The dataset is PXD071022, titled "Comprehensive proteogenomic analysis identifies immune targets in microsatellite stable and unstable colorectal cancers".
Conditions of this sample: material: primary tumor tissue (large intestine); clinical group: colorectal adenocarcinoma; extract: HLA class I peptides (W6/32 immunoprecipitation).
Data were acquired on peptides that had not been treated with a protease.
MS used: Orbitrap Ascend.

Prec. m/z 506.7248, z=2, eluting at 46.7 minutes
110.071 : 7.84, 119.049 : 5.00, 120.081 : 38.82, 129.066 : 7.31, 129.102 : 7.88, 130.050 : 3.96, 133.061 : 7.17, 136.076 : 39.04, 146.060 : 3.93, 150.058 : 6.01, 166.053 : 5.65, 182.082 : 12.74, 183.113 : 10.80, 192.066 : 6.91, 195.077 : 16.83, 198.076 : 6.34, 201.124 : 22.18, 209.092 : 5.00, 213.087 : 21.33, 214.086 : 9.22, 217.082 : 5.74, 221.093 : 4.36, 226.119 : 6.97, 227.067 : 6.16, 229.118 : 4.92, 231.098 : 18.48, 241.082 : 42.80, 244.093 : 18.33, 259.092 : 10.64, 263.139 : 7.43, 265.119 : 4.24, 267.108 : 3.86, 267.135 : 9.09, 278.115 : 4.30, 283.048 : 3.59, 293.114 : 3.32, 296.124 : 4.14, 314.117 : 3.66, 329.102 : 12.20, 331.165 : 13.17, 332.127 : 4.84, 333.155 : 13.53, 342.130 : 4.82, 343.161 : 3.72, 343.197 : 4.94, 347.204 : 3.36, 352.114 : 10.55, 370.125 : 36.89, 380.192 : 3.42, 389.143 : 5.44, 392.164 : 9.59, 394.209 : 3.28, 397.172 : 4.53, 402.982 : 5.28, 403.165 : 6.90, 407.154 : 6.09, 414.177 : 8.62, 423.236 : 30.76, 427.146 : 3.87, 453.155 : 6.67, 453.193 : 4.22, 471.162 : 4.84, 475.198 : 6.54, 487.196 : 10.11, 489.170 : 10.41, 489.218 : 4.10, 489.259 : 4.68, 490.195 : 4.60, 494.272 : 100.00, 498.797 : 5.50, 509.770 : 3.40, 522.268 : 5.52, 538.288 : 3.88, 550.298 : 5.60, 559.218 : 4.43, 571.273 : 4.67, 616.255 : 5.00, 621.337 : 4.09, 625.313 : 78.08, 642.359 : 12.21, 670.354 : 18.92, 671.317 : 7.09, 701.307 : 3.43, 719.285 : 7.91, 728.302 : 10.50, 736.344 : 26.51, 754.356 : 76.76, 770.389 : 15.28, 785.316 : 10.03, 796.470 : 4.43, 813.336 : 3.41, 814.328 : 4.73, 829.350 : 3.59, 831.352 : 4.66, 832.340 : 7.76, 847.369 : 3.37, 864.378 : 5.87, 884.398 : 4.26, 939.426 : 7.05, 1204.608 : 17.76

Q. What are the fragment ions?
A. 120.081 = imm F, 231.098 = a2, 241.082 = b2-H2O, 259.092 = b2, 267.135 = y2, 314.117 = internal EMA-H2O, 332.127 = internal EMA, 370.125 = b3-H2O, 423.236 = y3, 494.272 = y4, 625.313 = y5, 728.302 = b6-H2O, 736.344 = y6-H2O, 754.356 = y6, 829.350 = b7-H2O, 847.369 = b7

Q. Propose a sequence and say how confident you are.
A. EEEMARTF [almost certain, 99%]

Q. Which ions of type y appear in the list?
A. y2, y3, y4, y5 and y6.

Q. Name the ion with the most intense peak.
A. m/z 494.272 represents y4, namely the last 4 residues (ARTF), charge 1+.

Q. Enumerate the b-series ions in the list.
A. b2 and b7.

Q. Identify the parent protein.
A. Trifunctional purine biosynthetic protein adenosine-3 (GART, P22102), residues 724 to 731.